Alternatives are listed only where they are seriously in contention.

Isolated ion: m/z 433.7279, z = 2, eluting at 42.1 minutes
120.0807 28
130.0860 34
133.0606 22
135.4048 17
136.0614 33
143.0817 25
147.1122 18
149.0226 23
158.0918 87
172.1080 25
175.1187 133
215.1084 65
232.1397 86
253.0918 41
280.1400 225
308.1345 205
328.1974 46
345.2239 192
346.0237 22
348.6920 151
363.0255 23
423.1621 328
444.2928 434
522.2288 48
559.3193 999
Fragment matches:
mz,ion
444.2928,y4
423.1621,b4
345.2239,y3
175.1187,y1
158.0918,y1-NH3
232.1397,y2
522.2288,b5
328.1974,y3-NH3
Ranked matches: {"S(+79.97)VGVVIGR": "medium, 70%", "QLT(+79.97)VLGR": "very low, 25%"}
More than one sequence is compatible with the scan.
Precursor neutral mass: 865.441 Da

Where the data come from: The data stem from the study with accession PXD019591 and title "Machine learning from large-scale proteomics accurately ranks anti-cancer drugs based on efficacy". Organism: Homo sapiens. Recorded for this sample: material: cancer cell line. Digestion of the proteins employed trypsin. The instrument in this experiment was Q Exactive Plus.